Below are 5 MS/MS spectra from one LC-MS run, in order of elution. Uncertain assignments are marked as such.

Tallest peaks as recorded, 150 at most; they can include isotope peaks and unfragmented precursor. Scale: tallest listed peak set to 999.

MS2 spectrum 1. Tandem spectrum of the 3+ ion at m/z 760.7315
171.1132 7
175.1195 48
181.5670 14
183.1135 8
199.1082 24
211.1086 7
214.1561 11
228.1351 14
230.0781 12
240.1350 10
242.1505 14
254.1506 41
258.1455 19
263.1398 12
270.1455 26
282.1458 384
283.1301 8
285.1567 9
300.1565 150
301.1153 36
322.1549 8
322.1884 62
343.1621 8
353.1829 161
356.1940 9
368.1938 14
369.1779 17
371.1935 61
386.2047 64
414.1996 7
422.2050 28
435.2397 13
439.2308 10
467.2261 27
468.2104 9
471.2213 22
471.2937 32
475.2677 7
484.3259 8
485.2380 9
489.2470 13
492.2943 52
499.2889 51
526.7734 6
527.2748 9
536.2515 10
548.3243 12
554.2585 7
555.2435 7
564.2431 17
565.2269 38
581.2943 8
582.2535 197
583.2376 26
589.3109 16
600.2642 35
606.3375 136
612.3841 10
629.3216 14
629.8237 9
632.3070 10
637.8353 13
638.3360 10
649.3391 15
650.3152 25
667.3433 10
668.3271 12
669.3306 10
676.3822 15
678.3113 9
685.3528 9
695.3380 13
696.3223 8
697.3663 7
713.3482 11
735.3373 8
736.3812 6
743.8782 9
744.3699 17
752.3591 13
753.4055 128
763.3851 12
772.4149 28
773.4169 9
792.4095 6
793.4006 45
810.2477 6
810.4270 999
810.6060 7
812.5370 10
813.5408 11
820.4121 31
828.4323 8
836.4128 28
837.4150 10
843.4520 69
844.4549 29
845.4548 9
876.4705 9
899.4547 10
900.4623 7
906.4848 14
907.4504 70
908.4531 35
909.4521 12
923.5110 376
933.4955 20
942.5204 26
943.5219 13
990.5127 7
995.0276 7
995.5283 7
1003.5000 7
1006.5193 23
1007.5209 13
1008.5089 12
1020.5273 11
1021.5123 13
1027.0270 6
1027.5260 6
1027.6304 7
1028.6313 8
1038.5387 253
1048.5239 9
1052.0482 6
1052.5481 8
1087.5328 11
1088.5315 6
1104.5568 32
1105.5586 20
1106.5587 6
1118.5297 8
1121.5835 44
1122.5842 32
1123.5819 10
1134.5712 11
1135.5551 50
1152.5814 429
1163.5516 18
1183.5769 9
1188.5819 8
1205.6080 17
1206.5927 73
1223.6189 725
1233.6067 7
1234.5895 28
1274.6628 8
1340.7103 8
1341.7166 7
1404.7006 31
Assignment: LNNNGIHINNK[Acetyl]VAC[Carbamidomethyl]QLIM[Oxidation]R 90%
Elemental formula: C95H162N32O29S2
Fragment matches: 907.4504 -> y(7), 843.4520 -> y(7)-64, 175.1195 -> y(1), 908.4531 -> y(7) M+1, 1104.5568 -> b(10), 1404.7006 -> y(11), 844.4549 -> y(7)-64 M+1, 772.4149 -> y(6)-64, 836.4128 -> y(6), 942.5204 -> y(8)-64, 1006.5193 -> y(8), 1105.5586 -> b(10) M+1, 676.3822 -> y(5), 228.1351 -> b(2), 629.3216 -> b(11)-17(2+), 943.5219 -> y(8)-64 M+1, 637.8353 -> b(11)(2+), 435.2397 -> y(3), 1007.5209 -> y(8) M+1, 548.3243 -> y(4), 909.4521 -> y(7) M+2, 763.3851 -> b(7), 1087.5328 -> b(10)-17, 612.3841 -> y(5)-64, 837.4150 -> y(6) M+1, 638.3360 -> b(11)(2+) M+1, 629.8237 -> b(11)-17(2+) M+1, 876.4705 -> b(8), 845.4548 -> y(7)-64 M+2, 773.4169 -> y(6)-64 M+1, 1274.6628 -> b(11), 1340.7103 -> y(11)-64, 322.1549 -> y(2), 484.3259 -> y(4)-64, 995.5283 -> y(17)-64(2+) M+1, 211.1086 -> b(2)-17, 995.0276 -> y(17)-64(2+), 1341.7166 -> y(11)-64 M+1, 990.5127 -> b(9), 1027.5260 -> y(17)(2+) M+1, 1106.5587 -> b(10) M+2, 1027.0270 -> y(17)(2+), 1088.5315 -> b(10)-17 M+1

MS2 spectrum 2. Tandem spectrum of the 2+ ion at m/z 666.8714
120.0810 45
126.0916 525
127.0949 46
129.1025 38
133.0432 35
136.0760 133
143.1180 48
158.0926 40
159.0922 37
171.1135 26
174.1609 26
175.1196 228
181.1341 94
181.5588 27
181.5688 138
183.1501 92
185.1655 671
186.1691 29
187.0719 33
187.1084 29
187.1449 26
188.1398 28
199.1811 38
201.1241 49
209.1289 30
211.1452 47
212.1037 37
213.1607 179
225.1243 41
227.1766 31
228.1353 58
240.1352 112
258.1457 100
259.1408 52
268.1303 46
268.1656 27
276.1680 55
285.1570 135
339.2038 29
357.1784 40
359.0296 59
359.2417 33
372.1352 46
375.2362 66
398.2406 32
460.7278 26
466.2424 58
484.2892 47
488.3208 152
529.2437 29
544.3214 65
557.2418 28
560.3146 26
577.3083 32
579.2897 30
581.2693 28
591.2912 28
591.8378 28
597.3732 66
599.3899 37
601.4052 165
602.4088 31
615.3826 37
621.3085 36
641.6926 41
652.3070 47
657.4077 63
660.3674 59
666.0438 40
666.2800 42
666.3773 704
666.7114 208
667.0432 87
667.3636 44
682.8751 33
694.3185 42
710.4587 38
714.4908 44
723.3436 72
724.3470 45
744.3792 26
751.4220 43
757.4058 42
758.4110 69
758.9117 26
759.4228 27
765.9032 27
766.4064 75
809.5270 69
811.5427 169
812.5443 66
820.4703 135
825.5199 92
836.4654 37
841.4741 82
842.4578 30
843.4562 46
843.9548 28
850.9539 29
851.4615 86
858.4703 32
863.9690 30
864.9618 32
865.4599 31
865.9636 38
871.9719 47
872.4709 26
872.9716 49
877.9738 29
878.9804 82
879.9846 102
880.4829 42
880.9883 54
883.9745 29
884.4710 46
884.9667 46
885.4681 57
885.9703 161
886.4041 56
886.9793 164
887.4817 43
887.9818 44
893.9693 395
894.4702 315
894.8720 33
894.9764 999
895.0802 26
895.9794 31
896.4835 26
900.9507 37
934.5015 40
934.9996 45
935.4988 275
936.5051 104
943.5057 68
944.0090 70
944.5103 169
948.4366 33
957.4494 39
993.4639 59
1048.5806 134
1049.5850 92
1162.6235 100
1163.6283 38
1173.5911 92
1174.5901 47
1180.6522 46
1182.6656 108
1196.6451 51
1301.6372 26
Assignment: K[Acetyl]NIDYLNAALR 99%
Elemental formula: C59H97N17O18
Taxon: Saccharomyces cerevisiae
Fragment matches: 126.0916 -> immonium K(ac)-17, 935.4988 -> y(8), 175.1196 -> y(1), 820.4703 -> y(7), 285.1570 -> b(2), 1048.5806 -> y(9), 136.0760 -> immonium Y, 936.5051 -> y(8) M+1, 1162.6235 -> y(10), 1049.5850 -> y(9) M+1, 544.3214 -> y(5), 657.4077 -> y(6), 143.1180 -> a(1), 268.1303 -> b(2)-17, 127.0949 -> immonium K(ac)-17 M+1, 158.0926 -> y(1)-17, 1163.6283 -> y(10) M+1, 359.2417 -> y(3), 398.2406 -> b(3)

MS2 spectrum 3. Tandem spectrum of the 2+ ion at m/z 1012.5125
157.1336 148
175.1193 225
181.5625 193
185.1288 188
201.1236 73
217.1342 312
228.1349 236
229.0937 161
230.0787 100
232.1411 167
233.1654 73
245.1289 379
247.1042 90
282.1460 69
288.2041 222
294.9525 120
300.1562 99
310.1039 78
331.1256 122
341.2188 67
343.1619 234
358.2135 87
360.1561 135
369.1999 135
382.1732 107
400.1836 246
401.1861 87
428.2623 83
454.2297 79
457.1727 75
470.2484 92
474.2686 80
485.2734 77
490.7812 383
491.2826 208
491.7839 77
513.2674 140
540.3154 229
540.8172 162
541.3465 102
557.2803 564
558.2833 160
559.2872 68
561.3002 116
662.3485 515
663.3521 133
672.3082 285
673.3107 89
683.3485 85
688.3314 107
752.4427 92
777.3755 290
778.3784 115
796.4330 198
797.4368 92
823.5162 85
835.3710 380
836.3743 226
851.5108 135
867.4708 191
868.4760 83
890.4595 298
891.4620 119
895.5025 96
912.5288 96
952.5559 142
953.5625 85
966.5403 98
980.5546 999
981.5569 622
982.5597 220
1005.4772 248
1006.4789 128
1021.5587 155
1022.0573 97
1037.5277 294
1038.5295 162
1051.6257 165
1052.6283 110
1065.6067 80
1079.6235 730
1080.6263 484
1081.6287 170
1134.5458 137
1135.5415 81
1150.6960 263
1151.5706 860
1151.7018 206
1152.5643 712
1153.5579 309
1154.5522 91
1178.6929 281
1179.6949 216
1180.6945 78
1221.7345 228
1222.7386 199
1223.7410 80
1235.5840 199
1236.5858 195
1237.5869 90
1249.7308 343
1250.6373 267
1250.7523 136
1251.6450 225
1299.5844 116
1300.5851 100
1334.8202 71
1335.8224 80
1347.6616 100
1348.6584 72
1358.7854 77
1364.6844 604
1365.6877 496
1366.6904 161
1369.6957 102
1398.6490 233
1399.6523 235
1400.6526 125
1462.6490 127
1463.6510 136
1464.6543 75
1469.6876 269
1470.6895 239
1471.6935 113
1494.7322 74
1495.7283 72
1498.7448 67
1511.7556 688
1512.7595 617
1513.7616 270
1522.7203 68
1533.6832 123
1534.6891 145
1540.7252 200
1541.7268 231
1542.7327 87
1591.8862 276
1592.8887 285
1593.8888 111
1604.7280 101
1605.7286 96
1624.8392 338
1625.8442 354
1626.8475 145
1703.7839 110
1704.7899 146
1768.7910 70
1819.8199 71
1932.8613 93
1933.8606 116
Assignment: GDGK[Acetyl]LFNVNFLDTSGEIR 99%
Elemental formula: C89H138N24O30
Taxon: Saccharomyces cerevisiae
Fragment matches: 1151.5706 -> y(10), 1152.5643 -> y(10) M+1, 1511.7556 -> y(13), 1512.7595 -> y(13) M+1, 1364.6844 -> y(12), 662.3485 -> y(6), 1365.6877 -> y(12) M+1, 1625.8442 -> y(14) M+1, 1624.8392 -> y(14), 1153.5579 -> y(10) M+2, 890.4595 -> y(8), 1037.5277 -> y(9), 777.3755 -> y(7), 1513.7616 -> y(13) M+2, 1250.6373 -> y(11), 400.1836 -> b(4), 343.1619 -> int DGK[Acetyl], 175.1193 -> y(1), 1251.6450 -> y(11) M+1, 288.2041 -> y(2), 1038.5295 -> y(9) M+1, 1366.6904 -> y(12) M+2, 1626.8475 -> y(14) M+2, 513.2674 -> b(5), 663.3521 -> y(6) M+1, 891.4620 -> y(8) M+1, 561.3002 -> y(5), 778.3784 -> y(7) M+1, 382.1732 -> b(4)-18, 1347.6616 -> y(12)-17, 230.0787 -> b(3), 300.1562 -> int GEI, 1154.5522 -> y(10) M+3, 401.1861 -> b(4) M+1, 474.2686 -> y(4), 485.2734 -> a(5), 1494.7322 -> y(13)-17, 1348.6584 -> y(12)-17 M+1, 1495.7283 -> y(13)-17 M+1, 282.1460 -> int GEI-18, 341.2188 -> int GK[Acetyl]L

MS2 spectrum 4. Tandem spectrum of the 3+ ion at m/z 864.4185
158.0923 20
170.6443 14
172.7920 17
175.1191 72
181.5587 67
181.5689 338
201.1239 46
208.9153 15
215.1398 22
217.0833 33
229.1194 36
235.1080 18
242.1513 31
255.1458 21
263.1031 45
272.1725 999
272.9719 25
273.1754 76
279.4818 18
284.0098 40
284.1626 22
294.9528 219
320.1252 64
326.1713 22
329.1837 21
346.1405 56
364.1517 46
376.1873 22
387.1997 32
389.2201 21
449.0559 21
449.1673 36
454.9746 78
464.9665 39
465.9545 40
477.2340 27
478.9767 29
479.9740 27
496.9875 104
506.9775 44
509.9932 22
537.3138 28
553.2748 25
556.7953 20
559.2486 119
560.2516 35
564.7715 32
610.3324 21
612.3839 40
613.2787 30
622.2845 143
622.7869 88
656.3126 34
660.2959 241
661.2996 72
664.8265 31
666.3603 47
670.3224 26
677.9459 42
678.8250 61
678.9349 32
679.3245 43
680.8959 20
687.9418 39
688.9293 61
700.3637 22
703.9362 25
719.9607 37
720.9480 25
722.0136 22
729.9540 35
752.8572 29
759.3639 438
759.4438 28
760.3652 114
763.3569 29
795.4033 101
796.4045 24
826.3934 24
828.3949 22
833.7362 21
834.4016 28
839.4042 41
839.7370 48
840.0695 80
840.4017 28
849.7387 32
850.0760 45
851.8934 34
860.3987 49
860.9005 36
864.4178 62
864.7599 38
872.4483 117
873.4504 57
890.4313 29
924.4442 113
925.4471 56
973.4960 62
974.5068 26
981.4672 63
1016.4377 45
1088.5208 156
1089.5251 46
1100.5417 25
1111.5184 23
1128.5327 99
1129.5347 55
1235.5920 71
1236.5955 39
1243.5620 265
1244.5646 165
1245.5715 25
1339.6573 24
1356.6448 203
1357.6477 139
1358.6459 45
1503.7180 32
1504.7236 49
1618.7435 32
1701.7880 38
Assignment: GK[Acetyl]TSHLEEGFDLFDTIVTGDDPR 95%
Elemental formula: C113H171N29O41
Taxon: Saccharomyces cerevisiae
Fragment matches: 272.1725 -> y(2), 759.3639 -> y(7), 1243.5620 -> b(11), 660.2959 -> y(6), 1356.6448 -> b(12), 1244.5646 -> b(11) M+1, 1088.5208 -> y(10), 622.2845 -> b(11)(2+), 1357.6477 -> b(12) M+1, 559.2486 -> y(5), 872.4483 -> y(8), 760.3652 -> y(7) M+1, 924.4442 -> b(8), 795.4033 -> b(7), 1128.5327 -> b(10), 622.7869 -> b(11)(2+) M+1, 273.1754 -> y(2) M+1, 175.1191 -> y(1), 661.2996 -> y(6) M+1, 1235.5920 -> y(11), 320.1252 -> int GFD, 981.4672 -> b(9), 973.4960 -> y(9), 864.4178 -> precursor(3+), 678.8250 -> b(12)(2+), 873.4504 -> y(8) M+1, 925.4471 -> b(8) M+1, 346.1405 -> int FDT-18, 1129.5347 -> b(10) M+1, 1504.7236 -> b(13) M+1, 860.3987 -> b(15)(2+), 666.3603 -> b(6), 1089.5251 -> y(10) M+1, 201.1239 -> int VT, 364.1517 -> int FDT, 1358.6459 -> b(12) M+2, 263.1031 -> int FD, 679.3245 -> b(12)(2+) M+1, 1236.5955 -> y(11) M+1, 864.7599 -> precursor(3+) M+1, 1701.7880 -> b(15)-18, 449.1673 -> int EGFD, 860.9005 -> b(15)(2+) M+1, 229.1194 -> int DL, 560.2516 -> y(5) M+1, 851.8934 -> b(15)-17(2+), 217.0833 -> int DT, 1618.7435 -> b(14), 387.1997 -> y(3), 564.7715 -> b(10)(2+), 1503.7180 -> b(13), 613.2787 -> b(11)-18(2+), 834.4016 -> y(15)(2+), 477.2340 -> int LFDT, 974.5068 -> y(9) M+1, 1245.5715 -> b(11) M+2, 1100.5417 -> a(10), 553.2748 -> b(5), 796.4045 -> b(7) M+1, 1111.5184 -> b(10)-17, 376.1873 -> int FDL, 215.1398 -> int TI, 329.1837 -> b(3), 255.1458 -> y(2)-17, 158.0923 -> y(1)-17, 235.1080 -> int FD-28

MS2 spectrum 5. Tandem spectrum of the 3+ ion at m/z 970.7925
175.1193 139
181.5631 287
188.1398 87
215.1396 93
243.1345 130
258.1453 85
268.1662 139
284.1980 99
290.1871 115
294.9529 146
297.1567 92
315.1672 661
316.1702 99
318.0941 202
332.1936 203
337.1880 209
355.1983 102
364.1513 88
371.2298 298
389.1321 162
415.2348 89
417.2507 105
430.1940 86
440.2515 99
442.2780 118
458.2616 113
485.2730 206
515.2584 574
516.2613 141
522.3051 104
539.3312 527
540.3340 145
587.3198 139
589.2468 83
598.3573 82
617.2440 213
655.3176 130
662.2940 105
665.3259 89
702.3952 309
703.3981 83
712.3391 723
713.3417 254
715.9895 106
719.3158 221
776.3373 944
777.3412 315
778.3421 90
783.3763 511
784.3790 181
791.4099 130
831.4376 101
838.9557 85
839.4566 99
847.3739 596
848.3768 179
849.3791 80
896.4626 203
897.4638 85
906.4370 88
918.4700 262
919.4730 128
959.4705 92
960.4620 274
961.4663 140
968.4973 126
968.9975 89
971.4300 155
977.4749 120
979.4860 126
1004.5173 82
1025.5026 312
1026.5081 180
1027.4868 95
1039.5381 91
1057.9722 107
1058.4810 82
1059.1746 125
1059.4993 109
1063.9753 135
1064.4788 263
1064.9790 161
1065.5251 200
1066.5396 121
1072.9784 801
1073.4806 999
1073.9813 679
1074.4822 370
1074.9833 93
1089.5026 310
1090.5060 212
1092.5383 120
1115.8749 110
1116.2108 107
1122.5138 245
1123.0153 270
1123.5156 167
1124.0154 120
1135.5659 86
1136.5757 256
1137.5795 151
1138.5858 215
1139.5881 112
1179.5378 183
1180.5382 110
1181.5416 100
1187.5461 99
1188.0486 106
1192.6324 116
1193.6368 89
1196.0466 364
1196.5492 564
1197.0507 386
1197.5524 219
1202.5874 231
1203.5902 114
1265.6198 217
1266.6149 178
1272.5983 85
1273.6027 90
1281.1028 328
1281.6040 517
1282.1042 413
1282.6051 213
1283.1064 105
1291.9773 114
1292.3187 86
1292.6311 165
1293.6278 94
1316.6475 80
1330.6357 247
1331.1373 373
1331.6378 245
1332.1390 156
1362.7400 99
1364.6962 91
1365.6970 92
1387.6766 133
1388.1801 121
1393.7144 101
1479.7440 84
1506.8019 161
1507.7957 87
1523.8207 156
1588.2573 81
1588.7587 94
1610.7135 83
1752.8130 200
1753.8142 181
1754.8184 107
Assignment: SLK[Acetyl]SFWDASDISDDVIELAGGM[Oxidation]PNER 65%; or [Acetyl]-SLKSFWDASDISDDVIELAGGM[Oxidation]PNER 35%
Taxon: Saccharomyces cerevisiae
Fragment matches, taking the likeliest candidate: 776.3373 -> y(7), 712.3391 -> y(7)-64, 847.3739 -> y(8), 515.2584 -> y(4), 783.3763 -> y(8)-64, 777.3412 -> y(7) M+1, 1025.5026 -> y(10)-64, 1089.5026 -> y(10), 371.2298 -> b(3), 960.4620 -> y(9), 713.3417 -> y(7)-64 M+1, 1202.5874 -> y(11), 719.3158 -> y(6), 1138.5858 -> y(11)-64, 1090.5060 -> y(10) M+1, 896.4626 -> y(9)-64, 318.0941 -> int SDD, 1179.5378 -> b(10), 784.3790 -> y(8)-64 M+1, 1026.5081 -> y(10)-64 M+1, 848.3768 -> y(8) M+1, 389.1321 -> int DASD, 516.2613 -> y(4) M+1, 961.4663 -> y(9) M+1, 175.1193 -> y(1), 587.3198 -> b(5)-18, 655.3176 -> y(6)-64, 791.4099 -> b(6), 977.4749 -> b(8), 1203.5902 -> y(11) M+1, 458.2616 -> b(4), 1139.5881 -> y(11)-64 M+1, 1180.5382 -> b(10) M+1, 662.2940 -> y(5), 1181.5416 -> b(10) M+2, 440.2515 -> b(4)-18, 959.4705 -> b(8)-18, 778.3421 -> y(7) M+2, 906.4370 -> b(7), 897.4638 -> y(9)-64 M+1, 849.3791 -> y(8) M+2

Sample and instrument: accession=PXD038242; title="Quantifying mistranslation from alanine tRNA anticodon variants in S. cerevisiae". Organism(s): Saccharomyces cerevisiae. Proteolytic enzyme: trypsin. Fragment spectra were generated by HCD and measured on Orbitrap Eclipse.